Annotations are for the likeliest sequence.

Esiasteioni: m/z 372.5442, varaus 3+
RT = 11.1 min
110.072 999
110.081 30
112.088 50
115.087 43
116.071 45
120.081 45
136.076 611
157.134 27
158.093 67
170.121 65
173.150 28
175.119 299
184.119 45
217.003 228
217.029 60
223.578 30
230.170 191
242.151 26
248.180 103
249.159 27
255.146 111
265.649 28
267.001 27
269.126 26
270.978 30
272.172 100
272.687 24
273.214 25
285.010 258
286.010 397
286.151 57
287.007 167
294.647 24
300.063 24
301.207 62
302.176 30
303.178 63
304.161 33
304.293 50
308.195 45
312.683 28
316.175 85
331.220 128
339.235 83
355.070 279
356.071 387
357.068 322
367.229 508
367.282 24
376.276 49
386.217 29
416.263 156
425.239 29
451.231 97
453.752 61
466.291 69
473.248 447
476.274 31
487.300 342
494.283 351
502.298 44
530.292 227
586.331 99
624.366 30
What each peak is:
175.119	y1 +R
272.172	y2 +P
386.217	y3 +N
473.248	y4 +S
586.331	y5 +I
367.229	b1 +[TMT6plex]-H
184.119	b1^2
530.292	b2 +Y
265.649	b2^2
158.093	y1-NH3
255.146	y2-NH3
339.235	a1
502.298	a2
110.072	immonium H
112.088	immonium R-NH3
136.076	immonium Y
230.170	whole tag
Peptide candidates:
1. [TMT6plex]-HYISNPR, 99%
Chemical formula: C47[13C]4H79N14[15N]O13
Calculated monoisotopic mass: 1114.6086 Da
Precursor error: +1.9 ppm
Share of listed intensity explained: 46%
Bonds covered: 6 of 6
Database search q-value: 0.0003
Neutral mass: 1114.611 Da
Residues whose order the peaks leave open: none

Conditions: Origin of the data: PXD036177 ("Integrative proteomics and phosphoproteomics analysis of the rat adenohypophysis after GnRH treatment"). Sampled organism(s): Rattus norvegicus. Recorded for this sample: material: adenohypophysis; multiplexed conditions: negative control and GnRH (gonadorelin) treated. Proteolysis was carried out with trypsin. MS instrument: Q Exactive HF | fragmentation: HCD.